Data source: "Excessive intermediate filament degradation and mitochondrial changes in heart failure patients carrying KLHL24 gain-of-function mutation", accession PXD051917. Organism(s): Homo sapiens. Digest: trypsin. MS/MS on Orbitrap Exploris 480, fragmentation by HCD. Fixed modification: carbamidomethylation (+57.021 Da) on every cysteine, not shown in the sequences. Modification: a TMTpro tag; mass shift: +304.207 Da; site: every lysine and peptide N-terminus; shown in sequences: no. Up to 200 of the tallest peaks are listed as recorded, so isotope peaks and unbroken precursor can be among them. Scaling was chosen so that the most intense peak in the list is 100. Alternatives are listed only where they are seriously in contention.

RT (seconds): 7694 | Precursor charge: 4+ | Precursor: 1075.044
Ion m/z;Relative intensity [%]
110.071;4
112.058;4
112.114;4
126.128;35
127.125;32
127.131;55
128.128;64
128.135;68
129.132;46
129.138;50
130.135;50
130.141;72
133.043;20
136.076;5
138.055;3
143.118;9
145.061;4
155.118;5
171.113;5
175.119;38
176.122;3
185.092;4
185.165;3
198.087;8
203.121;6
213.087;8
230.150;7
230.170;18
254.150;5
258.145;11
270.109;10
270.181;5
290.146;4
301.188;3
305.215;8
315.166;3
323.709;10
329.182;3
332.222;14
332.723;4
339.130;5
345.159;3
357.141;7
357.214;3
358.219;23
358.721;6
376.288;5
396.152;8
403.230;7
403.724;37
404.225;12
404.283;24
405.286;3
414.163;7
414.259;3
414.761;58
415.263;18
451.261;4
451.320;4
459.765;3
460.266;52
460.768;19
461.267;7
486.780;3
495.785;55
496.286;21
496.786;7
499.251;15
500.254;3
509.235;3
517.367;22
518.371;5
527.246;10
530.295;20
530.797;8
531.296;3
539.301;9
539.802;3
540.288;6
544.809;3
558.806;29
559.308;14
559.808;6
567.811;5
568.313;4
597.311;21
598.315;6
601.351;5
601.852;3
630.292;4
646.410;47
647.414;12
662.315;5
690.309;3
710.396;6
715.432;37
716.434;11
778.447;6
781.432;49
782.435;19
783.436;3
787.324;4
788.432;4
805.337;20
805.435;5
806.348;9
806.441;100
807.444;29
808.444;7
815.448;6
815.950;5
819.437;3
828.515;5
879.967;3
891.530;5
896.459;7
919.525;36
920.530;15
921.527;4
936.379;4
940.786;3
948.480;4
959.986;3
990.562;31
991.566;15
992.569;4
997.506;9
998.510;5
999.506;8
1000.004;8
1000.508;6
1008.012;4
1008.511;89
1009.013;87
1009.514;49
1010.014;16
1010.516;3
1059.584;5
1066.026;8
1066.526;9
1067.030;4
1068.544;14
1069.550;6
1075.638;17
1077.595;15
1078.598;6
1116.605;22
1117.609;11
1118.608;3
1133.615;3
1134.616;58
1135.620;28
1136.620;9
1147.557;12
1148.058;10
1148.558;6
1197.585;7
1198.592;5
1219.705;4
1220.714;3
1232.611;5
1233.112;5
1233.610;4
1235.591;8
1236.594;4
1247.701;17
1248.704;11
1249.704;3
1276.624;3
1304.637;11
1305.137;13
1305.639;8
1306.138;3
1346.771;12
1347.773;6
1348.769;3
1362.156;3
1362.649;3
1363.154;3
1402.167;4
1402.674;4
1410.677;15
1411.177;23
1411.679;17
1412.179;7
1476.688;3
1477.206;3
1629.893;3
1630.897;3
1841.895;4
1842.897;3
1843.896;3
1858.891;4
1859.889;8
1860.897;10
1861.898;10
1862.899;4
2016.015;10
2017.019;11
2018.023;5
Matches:
1. VLECLASGIVMPDGSGIYDPCEKEATDAIGHLDR	almost certain, 99%
Mods: only the fixed ones
Elemental formula: C172[13C]14H300N44[15N]4O61S3
Intensity explained: 71%
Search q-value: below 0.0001
Protein: Interleukin enhancer-binding factor 3 (ILF3, Q12906)
Residues: 275-308
Protein's organism: Homo sapiens
Neutral mass: 4296.147 Da
Order not fixed by the main ion series: G14-S15, G16-I17
Matched peaks: [(806.441, "b(4)"), (1008.511, "y(15)++"), (1009.013, "y(15)++ isotope"), (130.141, "tag reporter"), (128.135, "tag reporter"), (128.128, "tag reporter"), (1134.616, "b(8)"), (127.131, "tag reporter"), (130.135, "tag reporter"), (129.138, "tag reporter"), (781.432, "y(7)"), (1009.514, "y(15)++ 2nd isotope"), (646.410, "b(3)"), (129.132, "tag reporter"), (175.119, "y(1)"), (919.525, "b(5)"), (126.128, "tag reporter"), (127.125, "tag reporter"), (990.562, "b(6)"), (807.444, "b(4) isotope"), (1135.620, "b(8) isotope"), (404.283, "b(1)"), (1411.177, "y(23)++ isotope"), (1116.605, "b(8)-H2O"), (517.367, "b(2)"), (597.311, "y(5)"), (133.043, "immonium C(cam)"), (782.435, "y(7) isotope"), (1247.701, "b(9)"), (1411.679, "y(23)++ 2nd isotope"), (1010.014, "y(15)++ 3rd isotope"), (1410.677, "y(23)++"), (1077.595, "b(7)"), (991.566, "b(6) isotope"), (920.530, "b(5) isotope"), (1068.544, "y(10)"), (1305.137, "y(21)++ isotope"), (1147.557, "y(17)++"), (647.414, "b(3) isotope"), (1346.771, "b(10)"), (1117.609, "b(8)-H2O isotope"), (2017.019, "y(15) isotope"), (1248.704, "b(9) isotope"), (1304.637, "y(21)++"), (258.145, "int(SGI)"), (1148.058, "y(17)++ isotope"), (527.246, "int(PDGSGI)"), (2016.015, "y(15)"), (270.109, "int(PDG)"), (997.506, "y(9)"), (143.118, "int(GI-CO)"), (1136.620, "b(8) 2nd isotope"), (1066.526, "y(16)++ isotope"), (1066.026, "y(16)++"), (213.087, "int(PD)"), (999.506, "y(15)-H2O++"), (1305.639, "y(21)++ 2nd isotope"), (1000.004, "y(15)-H2O++ isotope"), (305.215, "whole tag"), (1412.179, "y(23)++ 3rd isotope"), (808.444, "b(4) 2nd isotope"), (357.141, "int(PDGS)"), (414.163, "int(PDGSG)"), (1197.585, "y(11)"), (403.230, "y(3)"), (896.459, "y(8)"), (598.315, "y(5) isotope"), (1069.550, "y(10) isotope"), (710.396, "y(6)"), (778.447, "a(4)"), (1078.598, "b(7) isotope"), (1148.558, "y(17)++ 2nd isotope"), (1000.508, "y(15)-H2O++ 2nd isotope"), (540.288, "y(4)"), (815.448, "y(12)++"), (1347.773, "b(10) isotope"), (1233.112, "y(19)++ isotope"), (1059.584, "b(7)-H2O"), (171.113, "int(GI)"), (815.950, "y(12)++ isotope"), (891.530, "a(5)"), (518.371, "b(2) isotope"), (136.076, "immonium Y"), (2018.023, "y(15) 2nd isotope"), (998.510, "y(9) isotope"), (1198.592, "y(11) isotope"), (270.181, "int(GIV)"), (1232.611, "y(19)++"), (376.288, "a(1)"), (1402.674, "y(23)-NH3++ isotope"), (1219.705, "a(9)"), (290.146, "y(2)"), (1067.030, "y(16)++ 2nd isotope"), (1402.167, "y(23)-NH3++"), (788.432, "b(4)-H2O"), (921.527, "b(5) 2nd isotope"), (992.569, "b(6) 2nd isotope"), (1233.610, "y(19)++ 2nd isotope"), (948.480, "int(PCEKE)"), (110.071, "immonium H"), (145.061, "int(SG)"), (185.092, "int(PD-CO)"), (959.986, "y(14)++"), (1306.138, "y(21)++ 3rd isotope"), (879.967, "y(13)++"), (329.182, "int(LASG)"), (1363.154, "y(22)++ 2nd isotope"), (1118.608, "b(8)-H2O 2nd isotope"), (1249.704, "b(9) 2nd isotope"), (819.437, "int(PCEK)"), (345.159, "int(CLA)"), (1362.156, "y(22)++"), (1362.649, "y(22)++ isotope"), (357.214, "int(SGIV)"), (1630.897, "y(12) isotope"), (405.286, "b(1) isotope"), (1629.893, "y(12)"), (315.166, "int(GSGI)"), (1348.769, "b(10) 2nd isotope"), (176.122, "y(1) isotope"), (940.786, "y(23)+++"), (1220.714, "a(9) isotope"), (783.436, "y(7) 2nd isotope")]